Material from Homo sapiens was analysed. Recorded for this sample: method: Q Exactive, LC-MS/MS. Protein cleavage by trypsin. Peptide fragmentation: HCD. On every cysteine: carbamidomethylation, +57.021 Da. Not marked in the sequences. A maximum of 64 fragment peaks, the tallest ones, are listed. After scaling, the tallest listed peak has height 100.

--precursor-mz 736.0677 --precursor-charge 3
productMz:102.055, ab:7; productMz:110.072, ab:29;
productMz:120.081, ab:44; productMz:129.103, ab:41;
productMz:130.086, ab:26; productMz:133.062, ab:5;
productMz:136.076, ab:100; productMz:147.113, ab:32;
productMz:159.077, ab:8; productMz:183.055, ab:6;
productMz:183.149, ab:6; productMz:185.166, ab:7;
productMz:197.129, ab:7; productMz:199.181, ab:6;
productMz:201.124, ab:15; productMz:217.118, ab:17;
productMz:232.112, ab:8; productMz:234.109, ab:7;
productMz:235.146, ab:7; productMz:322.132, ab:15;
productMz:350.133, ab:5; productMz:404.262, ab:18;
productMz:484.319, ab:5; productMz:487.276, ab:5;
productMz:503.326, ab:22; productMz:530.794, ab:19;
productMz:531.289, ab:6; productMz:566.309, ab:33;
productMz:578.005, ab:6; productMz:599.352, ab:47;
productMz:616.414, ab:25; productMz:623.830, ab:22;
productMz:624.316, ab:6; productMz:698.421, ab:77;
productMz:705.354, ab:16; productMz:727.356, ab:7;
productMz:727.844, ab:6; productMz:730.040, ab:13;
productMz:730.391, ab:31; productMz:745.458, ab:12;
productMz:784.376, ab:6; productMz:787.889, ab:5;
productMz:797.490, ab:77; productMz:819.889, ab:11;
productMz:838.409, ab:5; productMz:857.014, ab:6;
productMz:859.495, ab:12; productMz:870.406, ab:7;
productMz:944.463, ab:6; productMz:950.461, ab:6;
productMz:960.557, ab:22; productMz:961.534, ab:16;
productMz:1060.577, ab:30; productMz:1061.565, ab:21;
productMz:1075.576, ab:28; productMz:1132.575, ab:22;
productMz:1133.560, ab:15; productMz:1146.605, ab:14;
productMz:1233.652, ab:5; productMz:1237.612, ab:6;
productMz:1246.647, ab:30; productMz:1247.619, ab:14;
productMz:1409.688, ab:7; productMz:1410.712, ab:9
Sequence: TRIIDVVYN(deam)ASNNELVRTK
Probability: 99%
PTMs: deamidation on N9
Chemical formula: C95H160N28O32
Intensity explained: 67%
Backbone bonds with an ion: 14 of 18
Observed mass: 2205.181 Da
Order not fixed by the main ion series: T1-I4, R17-T18
What each peak is: 147.113 (y1), 404.262 (y3), 503.326 (y4), 616.414 (y5), 745.458 (y6), 859.495 (y7), 487.276 (y8^2), 1060.577 (y9), 530.794 (y9^2), 566.309 (y10^2), 1246.647 (y11), 623.830 (y11^2), 1409.688 (y12), 705.354 (y12^2), 484.319 (b4), 599.352 (b5), 698.421 (b6), 797.490 (b7), 960.557 (b8), 1075.576 (b9), 1146.605 (b10), 1233.652 (b11), 129.103 (y1-H2O), 130.086 (y1-NH3), 730.391 (precursor-NH3^3), 159.077 (int AS), 350.133 (int YN(deam)A), 102.055 (imm(E)), 136.076 (imm(Y))